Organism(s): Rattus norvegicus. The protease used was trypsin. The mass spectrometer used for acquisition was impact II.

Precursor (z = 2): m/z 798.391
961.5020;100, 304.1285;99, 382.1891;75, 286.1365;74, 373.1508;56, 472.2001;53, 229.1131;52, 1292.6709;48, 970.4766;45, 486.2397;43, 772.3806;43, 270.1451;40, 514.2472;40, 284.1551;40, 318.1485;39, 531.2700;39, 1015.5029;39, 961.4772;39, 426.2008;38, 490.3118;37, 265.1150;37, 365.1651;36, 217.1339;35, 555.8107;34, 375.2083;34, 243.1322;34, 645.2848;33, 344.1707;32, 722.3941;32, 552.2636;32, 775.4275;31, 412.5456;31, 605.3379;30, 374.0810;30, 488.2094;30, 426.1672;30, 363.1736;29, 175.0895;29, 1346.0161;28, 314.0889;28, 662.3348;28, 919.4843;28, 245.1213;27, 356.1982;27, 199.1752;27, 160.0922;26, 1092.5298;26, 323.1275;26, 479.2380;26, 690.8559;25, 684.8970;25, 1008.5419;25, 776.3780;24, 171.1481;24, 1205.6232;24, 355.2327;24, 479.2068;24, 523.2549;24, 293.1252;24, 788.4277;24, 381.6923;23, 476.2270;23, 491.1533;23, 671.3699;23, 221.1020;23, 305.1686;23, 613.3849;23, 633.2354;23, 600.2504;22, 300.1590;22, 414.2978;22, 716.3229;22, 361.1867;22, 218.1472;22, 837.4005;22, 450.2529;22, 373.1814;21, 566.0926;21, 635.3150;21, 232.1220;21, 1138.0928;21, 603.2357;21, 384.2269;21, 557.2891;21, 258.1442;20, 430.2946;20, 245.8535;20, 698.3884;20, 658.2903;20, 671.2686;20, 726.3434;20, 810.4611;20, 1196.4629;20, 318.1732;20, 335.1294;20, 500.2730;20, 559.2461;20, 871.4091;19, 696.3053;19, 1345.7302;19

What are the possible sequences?
TAMSLMADLGDLMVK
Confidence: 99%

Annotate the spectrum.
[(490.3118, "y4"), (605.3379, "y5"), (775.4275, "y7"), (961.5020, "y9"), (1092.5298, "y10"), (1205.6232, "y11"), (1292.6709, "y12"), (304.1285, "b3"), (373.1508, "b4-H2O"), (486.2397, "b5-H2O")]

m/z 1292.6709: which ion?
It is y12 at m/z 1292.6709: the last 12 residues (SLMADLGDLMVK), charge 1+.